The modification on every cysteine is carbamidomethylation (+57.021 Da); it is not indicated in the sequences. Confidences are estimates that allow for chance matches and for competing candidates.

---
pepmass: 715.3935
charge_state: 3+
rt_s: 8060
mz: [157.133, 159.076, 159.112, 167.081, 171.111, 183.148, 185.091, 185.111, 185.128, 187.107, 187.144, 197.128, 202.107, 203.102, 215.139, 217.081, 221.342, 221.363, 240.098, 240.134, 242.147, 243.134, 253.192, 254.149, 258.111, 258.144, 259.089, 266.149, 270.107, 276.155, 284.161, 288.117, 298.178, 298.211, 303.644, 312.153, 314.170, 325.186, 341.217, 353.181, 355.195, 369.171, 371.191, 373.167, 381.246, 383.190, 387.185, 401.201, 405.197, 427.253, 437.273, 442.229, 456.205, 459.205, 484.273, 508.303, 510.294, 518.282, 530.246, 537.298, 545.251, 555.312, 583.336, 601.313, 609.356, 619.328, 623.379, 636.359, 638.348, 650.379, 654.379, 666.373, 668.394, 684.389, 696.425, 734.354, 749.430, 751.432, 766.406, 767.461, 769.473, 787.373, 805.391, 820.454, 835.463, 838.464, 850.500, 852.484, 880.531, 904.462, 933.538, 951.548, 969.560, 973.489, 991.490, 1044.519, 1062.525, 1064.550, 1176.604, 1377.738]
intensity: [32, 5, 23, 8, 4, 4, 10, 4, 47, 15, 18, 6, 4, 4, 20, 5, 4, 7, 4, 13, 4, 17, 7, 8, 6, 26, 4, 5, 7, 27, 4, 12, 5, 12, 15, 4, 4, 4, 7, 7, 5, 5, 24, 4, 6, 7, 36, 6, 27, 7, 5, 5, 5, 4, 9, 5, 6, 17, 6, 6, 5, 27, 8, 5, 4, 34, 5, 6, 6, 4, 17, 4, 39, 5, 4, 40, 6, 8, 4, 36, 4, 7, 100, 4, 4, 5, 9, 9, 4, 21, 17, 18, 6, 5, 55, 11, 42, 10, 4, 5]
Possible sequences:
#1 LALEQLVTTIASVADTIEEK [99%]
Mods: none | Chemical formula: C94H162N22O34 | Precursor mass error: -1.7 ppm | Share of listed intensity explained: 74% | Observed mass: 2143.159 Da | Residues whose order the peaks leave open: L1-A2, E19-K20
Peak identities: 157.133: a2; 159.076: int AS; 159.112: int SV-CO; 171.111: int VA; 185.128: b2; 187.107: int SV; 187.144: int TI-CO; 197.128: int TI-H2O; 203.102: y3^2+; 215.139: int TI; 217.081: int DT; 242.147: int QL; 243.134: int LE; 258.144: y2-H2O; 259.089: int EE; 270.107: int ADT-H2O; 276.155: y2; 288.117: int ADT; 298.211: b3; 314.170: int ALE; 341.217: int QLV; 353.181: int LEQ-H2O; 371.191: int LEQ; 387.185: y3-H2O; 401.201: int ADTI; 405.197: y3; 427.253: b4; 442.229: int ALEQ; 459.205: int DTIE; 484.273: int LEQL; 518.282: y4; 537.298: b5-H2O; 555.312: b5; 601.313: y5-H2O; 619.328: y5; 650.379: b6-H2O; 668.394: b6; 734.354: y6; 767.461: b7; 787.373: y7-H2O; 805.391: y7; 850.500: b8-H2O; 904.462: y8; 951.548: b9-H2O; 969.560: b9; 973.489: y9-H2O; 991.490: y9; 1044.519: y10-H2O; 1062.525: y10

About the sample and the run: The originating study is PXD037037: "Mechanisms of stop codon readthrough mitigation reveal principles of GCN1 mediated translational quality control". Organisms in this study: Caenorhabditis elegans and Homo sapiens. Proteins were proteolysed with trypsin. Note that the data were acquired on Q Exactive HF with HCD fragmentation.